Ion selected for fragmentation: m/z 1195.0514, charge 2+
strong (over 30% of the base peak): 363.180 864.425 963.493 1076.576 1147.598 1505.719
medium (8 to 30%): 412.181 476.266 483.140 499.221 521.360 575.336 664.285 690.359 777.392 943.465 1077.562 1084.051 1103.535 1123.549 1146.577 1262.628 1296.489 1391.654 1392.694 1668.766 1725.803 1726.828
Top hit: AAASESFGYNEDAIVSSDVIGMR, very strong
Mods: none
Formula: C101H157N27O38S
Monoisotopic mass: 2388.0904 Da
Matched intensity: 74%
Bonds covered: 13 of 22
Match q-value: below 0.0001
Protein match: Glyceraldehyde-3-phosphate dehydrogenase (gap, A0ABV1D812)
Location: 272-294
Neutral mass: 2388.088 Da
Labelled peaks: 363.18 [y3]; 412.18 [b5-H2O]; 476.27 [y4]; 499.22 [b6-H2O]; 575.34 [y5]; 664.29 [b7]; 690.36 [y6]; 777.39 [y7]; 864.43 [y8]; 963.49 [y9]; 1076.58 [y10]; 1147.60 [y11]; 1262.63 [y12]; 1296.49 [b13-NH3]; 1505.72 [y14]; 1668.77 [y15]; 1725.80 [y16]

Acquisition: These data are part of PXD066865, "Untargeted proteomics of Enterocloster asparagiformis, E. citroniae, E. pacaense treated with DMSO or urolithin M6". Sample conditions: material: cell lysate; treatment: vehicle (DMSO); time: 4 h. enzyme=trypsin. The instrument used was Orbitrap Fusion.